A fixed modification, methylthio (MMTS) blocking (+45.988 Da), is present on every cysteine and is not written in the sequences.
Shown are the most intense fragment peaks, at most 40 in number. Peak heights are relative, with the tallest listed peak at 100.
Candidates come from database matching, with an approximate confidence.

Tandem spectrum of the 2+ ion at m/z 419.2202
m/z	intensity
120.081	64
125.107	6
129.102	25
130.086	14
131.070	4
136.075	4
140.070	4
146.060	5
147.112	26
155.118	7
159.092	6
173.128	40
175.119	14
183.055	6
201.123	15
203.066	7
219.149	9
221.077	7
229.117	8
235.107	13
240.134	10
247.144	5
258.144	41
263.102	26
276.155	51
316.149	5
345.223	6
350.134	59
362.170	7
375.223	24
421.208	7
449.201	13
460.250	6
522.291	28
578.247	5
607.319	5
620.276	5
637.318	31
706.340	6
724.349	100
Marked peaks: 147.112 (y1+) | 276.155 (y2+) | 375.223 (y3+) | 522.291 (y4+) | 637.318 (y5+) | 724.349 (y6+) | 201.123 (b2+) | 316.149 (b3+) | 129.102 (y1-H2O+) | 130.086 (y1-NH3+) | 258.144 (y2-H2O+) | 706.340 (y6-H2O+) | 173.128 (a2+) | 203.066 (int(SD)) | 219.149 (int(FV-CO)) | 229.117 (int(VE)) | 235.107 (int(DF-CO)) | 247.144 (int(FV)) | 263.102 (int(DF)) | 350.134 (int(SDF)) | 362.170 (int(DFV)) | 449.201 (int(SDFV)) | 120.081 (Imm-F)
Likeliest peptide: LSDFVEK
Match probability: 0.99
Mods: none
Error: -2.5 ppm
Share of listed intensity explained: 85%
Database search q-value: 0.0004
Order not fixed by the main ion series: none

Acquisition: The sample was taken from Marchantia polymorpha. Enzyme used for proteolysis: trypsin. Measured on Orbitrap Exploris 480 (HCD).